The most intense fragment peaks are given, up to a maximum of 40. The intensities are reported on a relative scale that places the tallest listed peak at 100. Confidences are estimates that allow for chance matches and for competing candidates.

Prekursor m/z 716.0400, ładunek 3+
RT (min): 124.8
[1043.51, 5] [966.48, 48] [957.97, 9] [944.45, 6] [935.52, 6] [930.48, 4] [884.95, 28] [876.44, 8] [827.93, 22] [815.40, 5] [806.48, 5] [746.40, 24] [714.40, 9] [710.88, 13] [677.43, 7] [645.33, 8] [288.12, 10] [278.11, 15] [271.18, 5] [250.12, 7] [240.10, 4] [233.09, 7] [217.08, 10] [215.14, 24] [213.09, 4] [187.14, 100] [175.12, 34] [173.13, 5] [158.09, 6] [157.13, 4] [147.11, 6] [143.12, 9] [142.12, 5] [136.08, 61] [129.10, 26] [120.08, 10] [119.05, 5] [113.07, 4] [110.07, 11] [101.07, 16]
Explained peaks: 175.12: y1 +R | 677.43: y5 | 806.48: y6 +E | 935.52: y7 +E | 710.88: y11^2+ | 746.40: y12^2+ +A | 827.93: y13^2+ +Y | 884.95: y14^2+ +N | 966.48: y15^2+ +Y | 215.14: b2 +TL | 158.09: y1-NH3 | 271.18: y2-NH3 | 876.44: y14-NH3^2+ | 957.97: y15-NH3^2+ | 187.14: a2 | 250.12: YN-CO internal | 278.11: YN internal | 101.07: Q immonium | 136.08: Y immonium
Peptide call: TLYNYASNQREEYLLLR, probability 0.90
Modifications: none; Chemical formula: C96H148N26O30; Precursor mass error: +5.9 ppm; Matched intensity: 73%; Order not shown by the fragments: T1-L2, S7-R10, Y13-L16

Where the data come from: Sample source (organism): Homo sapiens. Sample details: material: primary fibroblasts; treatment: untreated control; extract: cytoplasmic fraction; method: LC-MS/MS data-dependent, Q Exactive, label-free. Fragmentation: HCD.